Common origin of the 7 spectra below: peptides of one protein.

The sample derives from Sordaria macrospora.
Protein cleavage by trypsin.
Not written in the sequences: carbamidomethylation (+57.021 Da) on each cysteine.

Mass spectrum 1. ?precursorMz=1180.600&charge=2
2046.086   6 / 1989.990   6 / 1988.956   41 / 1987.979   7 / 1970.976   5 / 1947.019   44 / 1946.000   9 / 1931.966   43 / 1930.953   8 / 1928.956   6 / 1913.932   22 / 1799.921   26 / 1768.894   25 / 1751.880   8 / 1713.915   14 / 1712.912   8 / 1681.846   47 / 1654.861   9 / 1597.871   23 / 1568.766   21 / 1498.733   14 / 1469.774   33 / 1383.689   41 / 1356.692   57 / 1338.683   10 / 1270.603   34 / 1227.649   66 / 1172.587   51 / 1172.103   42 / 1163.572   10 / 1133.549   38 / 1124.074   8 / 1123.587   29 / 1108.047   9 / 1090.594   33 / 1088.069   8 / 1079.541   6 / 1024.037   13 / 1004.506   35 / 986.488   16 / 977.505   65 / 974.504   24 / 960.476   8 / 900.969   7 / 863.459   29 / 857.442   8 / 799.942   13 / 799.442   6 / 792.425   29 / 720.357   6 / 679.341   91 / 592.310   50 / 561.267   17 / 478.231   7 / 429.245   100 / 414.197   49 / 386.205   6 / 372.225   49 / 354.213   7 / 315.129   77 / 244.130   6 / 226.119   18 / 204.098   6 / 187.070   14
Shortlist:
1) DAQVFSDKLEHINALSYGPQK, probability 99%
Fragment assignments:
- y3+, 372.225
- y4+, 429.245
- y5+, 592.310
- y6+, 679.341
- y7+, 792.425
- y8+, 863.459
- y9+, 977.505
- y10+, 1090.594
- y11+, 1227.649
- y12+, 1356.692
- y13+, 1469.774
- y14+, 1597.871
- y14++, 799.442
- y15+, 1712.912
- y16+, 1799.921
- y17+, 1947.019
- y18+, 2046.086
- b2+, 187.070
- b3+, 315.129
- b4+, 414.197
- b5+, 561.267
- b9+, 1004.506
- b10+, 1133.549
- b11+, 1270.603
- b12+, 1383.689
- b14+, 1568.766
- b15+, 1681.846
- b16+, 1768.894
- b17+, 1931.966
- b18+, 1988.956
- y3-H2O+, 354.213
- y9-NH3+, 960.476
- y12-H2O+, 1338.683
- b9-H2O+, 986.488
- b16-NH3+, 1751.880
- b17-H2O+, 1913.932
- b18-H2O+, 1970.976
- a4+, 386.205
- int PQ, 226.119
- int DK, 244.130
- int FSDK, 478.231
- y15+ isotope, 1713.915

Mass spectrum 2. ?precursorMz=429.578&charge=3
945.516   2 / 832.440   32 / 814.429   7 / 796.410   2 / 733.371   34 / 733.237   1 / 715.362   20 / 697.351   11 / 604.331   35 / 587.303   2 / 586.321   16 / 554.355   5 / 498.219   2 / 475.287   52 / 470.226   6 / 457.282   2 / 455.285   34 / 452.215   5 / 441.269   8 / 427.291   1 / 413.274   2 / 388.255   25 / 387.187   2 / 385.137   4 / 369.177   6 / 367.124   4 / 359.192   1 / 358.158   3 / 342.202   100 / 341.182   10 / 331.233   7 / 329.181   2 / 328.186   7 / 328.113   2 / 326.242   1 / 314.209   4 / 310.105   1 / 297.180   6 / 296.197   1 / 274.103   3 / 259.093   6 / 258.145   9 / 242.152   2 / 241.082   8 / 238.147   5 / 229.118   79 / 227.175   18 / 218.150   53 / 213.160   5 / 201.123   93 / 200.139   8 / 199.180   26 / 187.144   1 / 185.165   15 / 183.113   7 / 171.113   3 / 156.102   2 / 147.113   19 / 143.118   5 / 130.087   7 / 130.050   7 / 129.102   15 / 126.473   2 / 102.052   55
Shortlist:
1) DLIIVEESGIAK, probability 99%
Fragment assignments:
- y1+, 147.113
- y2+, 218.150
- y3+, 331.233
- y4+, 388.255
- y5+, 475.287
- y5++, 238.147
- y6+, 604.331
- y7+, 733.371
- y8+, 832.440
- y9+, 945.516
- b2+, 229.118
- b3+, 342.202
- b4+, 455.285
- b5+, 554.355
- y1-H2O+, 129.102
- y1-NH3+, 130.087
- y2-H2O+, 200.139
- y5-H2O+, 457.282
- y6-H2O+, 586.321
- y6-NH3+, 587.303
- y7-H2O+, 715.362
- y8-H2O+, 814.429
- a2+, 201.123
- a3+, 314.209
- a4+, 427.291
- int GI-CO, 143.118
- int GI, 171.113
- int IV-CO, 185.165
- int LI-CO, 199.180
- int IV, 213.160
- int LI, 227.175
- int EE-H2O, 241.082
- int SGI, 258.145
- int EE, 259.093
- int ESG, 274.103
- int IIV, 326.242
- int SGIA, 329.181
- int VEE, 358.158
- int ESGI, 387.187

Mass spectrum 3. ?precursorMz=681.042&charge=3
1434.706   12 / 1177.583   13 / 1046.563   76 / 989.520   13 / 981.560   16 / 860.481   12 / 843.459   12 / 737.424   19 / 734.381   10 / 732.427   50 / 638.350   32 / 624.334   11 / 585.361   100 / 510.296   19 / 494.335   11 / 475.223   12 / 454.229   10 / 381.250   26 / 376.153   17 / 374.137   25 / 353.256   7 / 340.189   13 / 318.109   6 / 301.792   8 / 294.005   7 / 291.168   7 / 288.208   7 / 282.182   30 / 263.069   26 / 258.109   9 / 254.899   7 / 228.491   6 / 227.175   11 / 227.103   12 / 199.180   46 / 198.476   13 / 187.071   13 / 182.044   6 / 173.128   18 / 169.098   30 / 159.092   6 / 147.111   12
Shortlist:
1) ILPALVEQMGEQFPELVK, probability 99%
Fragment assignments:
- y1+, 147.111
- y5+, 585.361
- y6+, 732.427
- y7+, 860.481
- y8+, 989.520
- y9+, 1046.563
- y10+, 1177.583
- y12+, 1434.706
- b2+, 227.175
- y7-NH3+, 843.459
- a2+, 199.180
- int PA, 169.098
- int GE, 187.071
- int PE, 227.103
- int EQ, 258.109
- int LPA, 282.182
- int MGE, 318.109
- int PALV, 381.250
- int PALVEQ, 638.350
Probable second peptide in the scan: DM[Oxidation]IVVPEM[Oxidation]IGSVIGIYSGK, 3+, precursor 680.68. Ions: b2+ 263.069, b3+ 376.153, y4+ 454.229, b4+ 475.223, y6+ 624.334

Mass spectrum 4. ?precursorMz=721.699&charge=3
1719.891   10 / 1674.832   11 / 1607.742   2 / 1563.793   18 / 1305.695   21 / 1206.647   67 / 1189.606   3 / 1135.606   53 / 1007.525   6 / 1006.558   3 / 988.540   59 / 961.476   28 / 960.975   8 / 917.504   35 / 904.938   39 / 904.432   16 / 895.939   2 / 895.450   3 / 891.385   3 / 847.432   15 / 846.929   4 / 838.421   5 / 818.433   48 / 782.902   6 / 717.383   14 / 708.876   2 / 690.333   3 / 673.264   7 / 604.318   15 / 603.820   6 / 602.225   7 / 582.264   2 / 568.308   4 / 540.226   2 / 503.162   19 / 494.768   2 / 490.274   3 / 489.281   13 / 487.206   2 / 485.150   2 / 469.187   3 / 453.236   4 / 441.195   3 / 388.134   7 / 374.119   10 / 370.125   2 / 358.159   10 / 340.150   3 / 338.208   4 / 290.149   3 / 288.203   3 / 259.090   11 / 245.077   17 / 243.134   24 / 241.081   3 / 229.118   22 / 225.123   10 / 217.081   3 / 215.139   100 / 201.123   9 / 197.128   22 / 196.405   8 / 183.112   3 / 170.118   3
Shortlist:
1) EILDEEEVAFAVTLDRGEK, probability 99%
Fragment assignments:
- y4+, 489.281
- y6+, 717.383
- y7+, 818.433
- y8+, 917.504
- y9+, 988.540
- y9++, 494.768
- y10+, 1135.606
- y10++, 568.308
- y11+, 1206.647
- y11++, 603.820
- y12+, 1305.695
- y14+, 1563.793
- y15++, 846.929
- y16++, 904.432
- y17++, 960.975
- b2+, 243.134
- b15+, 1674.832
- y11-NH3+, 1189.606
- y13-H2O++, 708.876
- y15-NH3++, 838.421
- y16-H2O++, 895.450
- y16-NH3++, 895.939
- b2-H2O+, 225.123
- b3-H2O+, 338.208
- b4-H2O+, 453.236
- a2+, 215.139
- int VT-H2O, 183.112
- int VT, 201.123
- int DE-CO, 217.081
- int LD, 229.118
- int EE-H2O, 241.081
- int DE, 245.077
- int EE, 259.090
- int AFA, 290.149
- int LDE-H2O, 340.150
- int LDE, 358.159
- int EEE-H2O, 370.125
- int DEE, 374.119
- int EEE, 388.134
- int DEEE, 503.162

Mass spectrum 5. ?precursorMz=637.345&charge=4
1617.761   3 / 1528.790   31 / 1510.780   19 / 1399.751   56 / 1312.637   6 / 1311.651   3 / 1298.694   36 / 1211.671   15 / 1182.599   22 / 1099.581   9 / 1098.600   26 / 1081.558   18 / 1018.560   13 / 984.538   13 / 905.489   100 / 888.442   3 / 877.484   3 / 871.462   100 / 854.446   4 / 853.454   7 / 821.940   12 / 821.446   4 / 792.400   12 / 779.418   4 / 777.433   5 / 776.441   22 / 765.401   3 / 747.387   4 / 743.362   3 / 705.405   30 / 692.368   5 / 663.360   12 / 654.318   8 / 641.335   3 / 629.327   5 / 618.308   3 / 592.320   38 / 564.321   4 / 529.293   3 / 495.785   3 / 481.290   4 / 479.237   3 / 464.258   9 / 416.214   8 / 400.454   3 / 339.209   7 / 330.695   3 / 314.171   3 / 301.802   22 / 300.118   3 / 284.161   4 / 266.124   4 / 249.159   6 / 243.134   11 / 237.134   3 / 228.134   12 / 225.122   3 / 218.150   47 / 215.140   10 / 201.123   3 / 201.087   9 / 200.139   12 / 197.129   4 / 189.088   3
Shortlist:
1) LNVHQIAELETSLNIPRPTSDAK, probability 99%
Fragment assignments:
- y2+, 218.150
- y6+, 618.308
- y8+, 871.462
- y9+, 984.538
- y10+, 1098.600
- y11+, 1211.671
- y12+, 1298.694
- y13+, 1399.751
- y14+, 1528.790
- y15++, 821.446
- b2+, 228.134
- b4+, 464.258
- b5+, 592.320
- b6+, 705.405
- b7+, 776.441
- b8+, 905.489
- b9+, 1018.560
- y2-NH3+, 201.123
- y8-H2O+, 853.454
- y8-NH3+, 854.446
- y10-NH3+, 1081.558
- y12-NH3++, 641.335
- y14-H2O+, 1510.780
- b8-NH3+, 888.442
- a2+, 200.139
- a5+, 564.321
- a8+, 877.484
- int TS, 189.088
- int AE, 201.087
- int EL-CO, 215.140
- int EL-H2O, 225.122
- int VH, 237.134
- int EL, 243.134
- int HQ, 266.124
- int IAE, 314.171
- int TSLN, 416.214
- int NVHQ, 479.237
- int NIPR, 481.290
- int PRPTSD, 654.318

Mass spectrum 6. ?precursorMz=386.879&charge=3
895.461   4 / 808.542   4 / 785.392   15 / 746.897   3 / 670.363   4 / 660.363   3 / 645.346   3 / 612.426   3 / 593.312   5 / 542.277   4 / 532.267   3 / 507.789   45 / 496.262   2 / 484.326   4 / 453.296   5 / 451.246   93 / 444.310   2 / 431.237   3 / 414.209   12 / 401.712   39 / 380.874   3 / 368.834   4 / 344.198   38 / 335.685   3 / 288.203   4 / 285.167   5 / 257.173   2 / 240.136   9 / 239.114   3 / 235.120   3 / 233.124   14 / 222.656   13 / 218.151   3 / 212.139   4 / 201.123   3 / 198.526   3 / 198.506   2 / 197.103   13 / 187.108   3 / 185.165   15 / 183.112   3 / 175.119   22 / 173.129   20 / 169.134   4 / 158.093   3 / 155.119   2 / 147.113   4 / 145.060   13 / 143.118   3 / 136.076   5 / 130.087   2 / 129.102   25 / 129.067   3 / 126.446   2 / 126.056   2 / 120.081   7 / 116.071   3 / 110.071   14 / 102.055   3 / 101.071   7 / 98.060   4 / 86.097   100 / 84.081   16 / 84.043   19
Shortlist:
1) GSLVDQDRLR, probability 99%
Fragment assignments:
- y1+, 175.119
- y2+, 288.203
- y3++, 222.656
- y5++, 344.198
- y6++, 401.712
- y7++, 451.246
- y8++, 507.789
- b2+, 145.060
- y1-NH3+, 158.093
- y5-NH3+, 670.363
- y5-NH3++, 335.685
- y6-NH3+, 785.392
- b3-H2O+, 240.136
- precursor-H2O+++, 380.874
- int SL-CO, 173.129
- int SL-H2O, 183.112
- int SL, 201.123
- Imm-Q-NH3, 84.043
- Imm-L/I, 86.097
- Imm-Q, 101.071

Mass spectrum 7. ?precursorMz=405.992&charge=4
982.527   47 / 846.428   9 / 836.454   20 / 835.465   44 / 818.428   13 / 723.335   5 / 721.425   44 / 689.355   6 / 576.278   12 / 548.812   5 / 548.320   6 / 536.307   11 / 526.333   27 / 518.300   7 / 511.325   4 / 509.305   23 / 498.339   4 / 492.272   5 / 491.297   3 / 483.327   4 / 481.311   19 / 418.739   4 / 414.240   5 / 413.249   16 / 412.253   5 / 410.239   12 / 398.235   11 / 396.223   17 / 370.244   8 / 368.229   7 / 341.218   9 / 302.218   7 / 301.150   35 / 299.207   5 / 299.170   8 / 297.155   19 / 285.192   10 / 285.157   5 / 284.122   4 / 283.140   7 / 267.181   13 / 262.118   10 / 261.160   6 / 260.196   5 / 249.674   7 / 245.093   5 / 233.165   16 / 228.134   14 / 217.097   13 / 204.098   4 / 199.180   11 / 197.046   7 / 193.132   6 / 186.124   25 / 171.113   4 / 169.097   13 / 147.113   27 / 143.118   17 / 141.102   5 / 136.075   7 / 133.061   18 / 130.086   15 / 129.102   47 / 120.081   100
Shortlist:
1) GKVQLIFNGKEFLK, probability 99%
Fragment assignments:
- y1+, 147.113
- y2+, 260.196
- y4+, 536.307
- y6+, 721.425
- y7+, 835.465
- y8+, 982.527
- b2+, 186.124
- b3+, 285.192
- b4+, 413.249
- b5+, 526.333
- y1-H2O+, 129.102
- y1-NH3+, 130.086
- y4-H2O+, 518.300
- b2-NH3+, 169.097
- b3-H2O+, 267.181
- b4-NH3+, 396.223
- b5-NH3+, 509.305
- a5+, 498.339
- int VQ, 228.134
- int IF-CO, 233.165
- int IF, 261.160
- int FN, 262.118
- int VQL, 341.218
- Imm-F, 120.081

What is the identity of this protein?
Alanine--tRNA ligase (ALA1, A0A8S8ZG11).

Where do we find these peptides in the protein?
ILPALVEQMGEQFPELVK (494-511), EILDEEEVAFAVTLDRGEK (518-536), LNVHQIAELETSLNIPRPTSDAK (612-634), GKVQLIFNGKEFLK (642-655), GSLVDQDRLR (764-773), DLIIVEESGIAK (874-885), DAQVFSDKLEHINALSYGPQK (904-924).

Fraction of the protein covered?
The peptides cover 117 of the 1102 residues, i.e. 11%.